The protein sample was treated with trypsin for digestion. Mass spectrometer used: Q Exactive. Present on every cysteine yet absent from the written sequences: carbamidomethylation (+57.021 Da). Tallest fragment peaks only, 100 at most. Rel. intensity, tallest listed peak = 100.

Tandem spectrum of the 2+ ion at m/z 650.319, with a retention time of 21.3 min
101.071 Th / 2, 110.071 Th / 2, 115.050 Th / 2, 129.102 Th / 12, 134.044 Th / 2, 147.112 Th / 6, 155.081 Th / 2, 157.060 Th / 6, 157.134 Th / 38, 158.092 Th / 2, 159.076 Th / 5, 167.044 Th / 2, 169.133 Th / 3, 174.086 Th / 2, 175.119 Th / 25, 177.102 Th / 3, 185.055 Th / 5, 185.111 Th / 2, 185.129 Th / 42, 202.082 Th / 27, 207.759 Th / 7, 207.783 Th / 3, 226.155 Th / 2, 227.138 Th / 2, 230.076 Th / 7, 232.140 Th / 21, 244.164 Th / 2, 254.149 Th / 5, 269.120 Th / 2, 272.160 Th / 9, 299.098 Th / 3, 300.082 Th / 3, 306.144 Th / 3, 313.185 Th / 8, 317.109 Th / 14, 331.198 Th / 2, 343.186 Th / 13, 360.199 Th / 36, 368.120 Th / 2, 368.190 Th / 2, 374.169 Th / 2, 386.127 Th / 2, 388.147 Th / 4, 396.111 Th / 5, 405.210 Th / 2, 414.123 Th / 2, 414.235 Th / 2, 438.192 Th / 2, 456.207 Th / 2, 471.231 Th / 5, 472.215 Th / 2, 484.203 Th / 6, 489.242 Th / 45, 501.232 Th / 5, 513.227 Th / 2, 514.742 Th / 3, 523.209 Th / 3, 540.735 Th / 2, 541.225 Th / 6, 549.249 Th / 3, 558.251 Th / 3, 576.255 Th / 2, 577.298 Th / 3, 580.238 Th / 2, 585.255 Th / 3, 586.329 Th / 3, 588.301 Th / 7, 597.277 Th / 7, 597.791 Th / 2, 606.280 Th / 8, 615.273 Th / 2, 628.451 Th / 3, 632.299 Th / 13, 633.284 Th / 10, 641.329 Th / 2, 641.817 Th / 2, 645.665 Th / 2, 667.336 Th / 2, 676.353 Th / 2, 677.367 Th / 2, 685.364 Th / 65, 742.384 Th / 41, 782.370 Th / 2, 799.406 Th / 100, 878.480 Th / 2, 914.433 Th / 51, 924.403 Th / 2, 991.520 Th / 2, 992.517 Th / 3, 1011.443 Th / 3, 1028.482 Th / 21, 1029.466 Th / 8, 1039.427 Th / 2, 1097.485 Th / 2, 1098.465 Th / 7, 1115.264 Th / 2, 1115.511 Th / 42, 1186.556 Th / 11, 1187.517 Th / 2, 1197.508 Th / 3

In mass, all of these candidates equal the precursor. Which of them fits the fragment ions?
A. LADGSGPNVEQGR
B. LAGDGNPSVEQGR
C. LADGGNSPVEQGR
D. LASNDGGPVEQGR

Option D, LASNDGGPVEQGR.

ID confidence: 99%
Identified fragments:
m/z 175.119: y1
m/z 232.140: y2
m/z 360.199: y3
m/z 489.242: y4
m/z 685.364: y6
m/z 343.186: y6(2+)
m/z 742.384: y7
m/z 799.406: y8
m/z 914.433: y9
m/z 1028.482: y10
m/z 514.742: y10(2+)
m/z 1115.511: y11
m/z 1186.556: y12
m/z 185.129: b2
m/z 272.160: b3
m/z 501.232: b5
m/z 558.251: b6
m/z 615.273: b7
m/z 158.092: y1-NH3
m/z 471.231: y4-H2O
m/z 472.215: y4-NH3
m/z 1011.443: y10-NH3
m/z 549.249: y11-H2O(2+)
m/z 254.149: b3-H2O
m/z 368.190: b4-H2O
m/z 484.203: b5-NH3
m/z 541.225: b6-NH3
m/z 157.134: a2
m/z 244.164: a3
m/z 115.050: int. GG
m/z 155.081: int. GP
m/z 159.076: int. AS
m/z 174.086: int. SN-CO
m/z 202.082: int. SN
m/z 230.076: int. ND
m/z 299.098: int. SND-H2O
m/z 317.109: int. SND
m/z 388.147: int. ASND
m/z 101.071: imm. Q